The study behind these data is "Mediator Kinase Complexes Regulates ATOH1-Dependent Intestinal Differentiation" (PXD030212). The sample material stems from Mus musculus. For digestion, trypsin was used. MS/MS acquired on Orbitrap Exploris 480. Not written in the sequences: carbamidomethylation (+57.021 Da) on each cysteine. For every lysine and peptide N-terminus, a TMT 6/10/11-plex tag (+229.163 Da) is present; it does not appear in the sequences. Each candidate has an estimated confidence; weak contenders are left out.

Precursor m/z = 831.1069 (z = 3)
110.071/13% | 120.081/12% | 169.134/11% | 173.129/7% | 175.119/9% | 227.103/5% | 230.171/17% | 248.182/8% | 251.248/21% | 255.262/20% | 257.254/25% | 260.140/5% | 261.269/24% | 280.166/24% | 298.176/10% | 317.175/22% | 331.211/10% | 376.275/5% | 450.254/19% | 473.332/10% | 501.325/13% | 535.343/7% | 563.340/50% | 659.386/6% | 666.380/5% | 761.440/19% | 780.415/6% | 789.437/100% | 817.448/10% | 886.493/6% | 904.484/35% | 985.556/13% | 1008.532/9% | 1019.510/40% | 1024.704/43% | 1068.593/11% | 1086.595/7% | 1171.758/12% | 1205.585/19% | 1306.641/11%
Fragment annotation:
175.119,y(1)
331.211,y(3)
659.386,y(6)
817.448,y(8)
904.484,y(9)
1019.510,y(10)
1205.585,y(11)
1306.641,y(12)
450.254,b(2)
563.340,b(3)
789.437,b(5)
886.493,b(6)
985.556,b(7)
1086.595,b(8)
1068.593,b(8)-H2O
535.343,a(3)
761.440,a(5)
227.103,internal-PE
280.166,internal-PVT-H2O
298.176,internal-PVT
230.171,tag ion
Leading candidate: GYLPEPVTVTWN[Deamidated]SGTLTNGVR
Estimated confidence: 0.99
Close rivals: none in contention
Modifications: deamidation on N12
Theoretical neutral mass: 2490.2957 Da
Precursor error: +1.3 ppm
Bond coverage: 14 of 20
Measured neutral mass: 2490.299 Da